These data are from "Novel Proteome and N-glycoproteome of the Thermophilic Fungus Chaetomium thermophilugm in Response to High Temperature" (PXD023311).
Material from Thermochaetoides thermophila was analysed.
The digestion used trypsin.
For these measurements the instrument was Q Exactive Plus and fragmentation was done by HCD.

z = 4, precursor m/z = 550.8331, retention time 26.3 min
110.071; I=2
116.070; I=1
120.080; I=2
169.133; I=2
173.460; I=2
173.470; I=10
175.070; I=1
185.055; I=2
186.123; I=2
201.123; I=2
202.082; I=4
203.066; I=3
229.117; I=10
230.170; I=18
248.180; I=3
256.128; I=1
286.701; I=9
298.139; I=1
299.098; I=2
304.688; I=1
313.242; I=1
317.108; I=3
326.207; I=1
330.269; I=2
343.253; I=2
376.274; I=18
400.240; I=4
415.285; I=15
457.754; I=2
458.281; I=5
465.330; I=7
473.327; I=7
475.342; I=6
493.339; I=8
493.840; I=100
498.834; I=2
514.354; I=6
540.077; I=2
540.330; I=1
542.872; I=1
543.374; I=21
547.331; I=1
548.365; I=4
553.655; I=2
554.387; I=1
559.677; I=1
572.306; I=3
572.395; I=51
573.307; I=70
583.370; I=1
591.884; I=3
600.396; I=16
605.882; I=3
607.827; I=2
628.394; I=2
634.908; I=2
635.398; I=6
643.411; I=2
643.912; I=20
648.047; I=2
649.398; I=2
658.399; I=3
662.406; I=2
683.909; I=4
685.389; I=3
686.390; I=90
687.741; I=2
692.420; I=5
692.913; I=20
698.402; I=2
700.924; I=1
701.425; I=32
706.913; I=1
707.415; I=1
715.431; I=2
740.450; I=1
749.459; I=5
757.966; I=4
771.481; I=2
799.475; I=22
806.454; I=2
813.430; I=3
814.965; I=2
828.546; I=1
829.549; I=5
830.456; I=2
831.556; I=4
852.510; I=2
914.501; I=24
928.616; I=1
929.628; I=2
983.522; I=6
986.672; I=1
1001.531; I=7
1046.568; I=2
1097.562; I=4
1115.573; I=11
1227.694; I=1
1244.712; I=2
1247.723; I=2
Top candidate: [+229.1629]-LDDILDSNVGK[+229.1629]PVK[+229.1629] 0.99
Chemical formula: C90[13C]12H173N20[15N]3O29
Precursor error: -2.3 ppm
Matched intensity: 83%
Protein: Pro-apoptotic serine protease NMA111 (CTHT_0039280, G0S3Y1)
Taxon: Chaetomium thermophilum
Precursor neutral mass: 2199.303 Da
Order not shown by the fragments: none
Peaks accounted for: 493.840 -> y5++ | 686.390 -> b4 | 573.307 -> b3 | 572.395 -> y3 | 701.425 -> y9++ | 914.501 -> b6 | 799.475 -> b5 | 543.374 -> y6++ | 643.912 -> y8++ | 692.913 -> y9-NH3++ | 230.170 -> cleaved tag | 376.274 -> y1 | 600.396 -> y7++ | 415.285 -> internal GK[+229.1629] | 1115.573 -> b8 | 229.117 -> internal DI | 286.701 -> y3++ | 465.330 -> y4++ | 1001.531 -> b7 | 983.522 -> b7-H2O | 475.342 -> y2 | 635.398 -> y8-NH3++ | 514.354 -> internal VGK[+229.1629] | 692.420 -> y9-H2O++ | 458.281 -> b2 | 749.459 -> y10-NH3++ | 757.966 -> y10++ | 1097.562 -> b8-H2O | 202.082 -> internal SN | 658.399 -> a4 | 591.884 -> y7-NH3++ | 203.066 -> internal DS | 317.108 -> internal DSN | 299.098 -> internal DSN-H2O | 806.454 -> b11-NH3++ | 771.481 -> a5 | 814.965 -> b11++ | 185.055 -> internal DS-H2O | 628.394 -> internal NVGK[+229.1629] | 201.123 -> internal DI-CO | 634.908 -> y8-H2O++ | 343.253 -> b1 | 554.387 -> y3-H2O | 175.070 -> internal DS-CO | 986.672 -> y5